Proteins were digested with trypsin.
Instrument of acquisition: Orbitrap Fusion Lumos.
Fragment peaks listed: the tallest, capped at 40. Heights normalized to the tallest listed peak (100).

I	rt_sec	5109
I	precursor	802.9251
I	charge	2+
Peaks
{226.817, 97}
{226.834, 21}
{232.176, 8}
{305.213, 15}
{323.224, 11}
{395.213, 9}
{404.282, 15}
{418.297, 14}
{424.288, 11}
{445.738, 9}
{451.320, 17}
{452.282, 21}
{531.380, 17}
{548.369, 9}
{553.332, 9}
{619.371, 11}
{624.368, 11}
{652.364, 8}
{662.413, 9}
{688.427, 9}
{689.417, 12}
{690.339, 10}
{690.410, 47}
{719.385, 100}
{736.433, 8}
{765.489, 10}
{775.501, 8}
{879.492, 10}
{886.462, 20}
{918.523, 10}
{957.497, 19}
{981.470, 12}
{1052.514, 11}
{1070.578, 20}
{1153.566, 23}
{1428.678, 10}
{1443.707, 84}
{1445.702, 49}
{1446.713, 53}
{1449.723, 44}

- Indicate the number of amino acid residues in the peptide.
  Residue count: 11.

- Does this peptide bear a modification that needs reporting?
  Yes, the peptide bears a TMTpro tag on the N-terminus.

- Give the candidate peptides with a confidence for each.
  [TMTpro]-FTAFDALMTQR 99%

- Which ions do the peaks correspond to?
  719.385 -> y6; 981.470 -> y8; 1052.514 -> y9; 1153.566 -> y10; 452.282 -> b1; 553.332 -> b2; 624.368 -> b3; 886.462 -> b5; 957.497 -> b6; 1070.578 -> b7; 424.288 -> a1; 305.213 -> cleaved tag

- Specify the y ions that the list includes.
  y6, y8, y9 and y10.

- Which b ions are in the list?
  b1, b2, b3, b5, b6 and b7.

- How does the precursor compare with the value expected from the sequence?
  Using the theoretical m/z of 802.9249, one obtains an error of +0.2 ppm.

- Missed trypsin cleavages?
  Zero.